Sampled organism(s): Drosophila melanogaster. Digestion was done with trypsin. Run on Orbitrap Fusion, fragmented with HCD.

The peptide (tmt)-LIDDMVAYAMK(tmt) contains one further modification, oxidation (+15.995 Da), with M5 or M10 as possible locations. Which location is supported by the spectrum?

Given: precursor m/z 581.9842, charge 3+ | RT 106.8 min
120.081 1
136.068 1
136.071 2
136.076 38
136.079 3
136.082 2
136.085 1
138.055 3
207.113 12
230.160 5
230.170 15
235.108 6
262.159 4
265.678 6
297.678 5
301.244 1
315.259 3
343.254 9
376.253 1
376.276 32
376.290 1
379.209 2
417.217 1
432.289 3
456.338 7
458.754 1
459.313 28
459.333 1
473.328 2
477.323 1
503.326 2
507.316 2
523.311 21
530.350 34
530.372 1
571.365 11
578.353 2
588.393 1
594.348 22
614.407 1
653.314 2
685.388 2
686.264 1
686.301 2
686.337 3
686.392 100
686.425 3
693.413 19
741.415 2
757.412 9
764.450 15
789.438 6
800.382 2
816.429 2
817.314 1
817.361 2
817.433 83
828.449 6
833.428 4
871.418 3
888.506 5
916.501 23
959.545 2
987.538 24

For b5 at 817.433, b6 at 916.501 and b7 at 987.538, M10 gives a match and placement on M5 gives none. With the modification at M10, the peptide reads (tmt)-LIDDMVAYAM(ox)K(tmt).

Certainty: 99%
Peak annotations: 136.076 imm Y, 207.113 AY-CO internal, 230.160 y2-CH4SO²⁺, 230.170 whole tag, 235.108 AY internal, 262.159 y2²⁺, 265.678 y3-CH4SO²⁺, 297.678 y3²⁺, 315.259 a1, 343.254 b1, 376.276 y1, 379.209 y4²⁺, 456.338 b2, 459.313 y2-CH4SO, 523.311 y2, 530.350 y3-CH4SO, 571.365 b3, 594.348 y3, 686.392 b4, 693.413 y4-CH4SO, 757.412 y4, 764.450 y5-CH4SO, 789.438 a5, 817.433 b5, 828.449 y5, 888.506 a6, 916.501 b6, 959.545 a7, 987.538 b7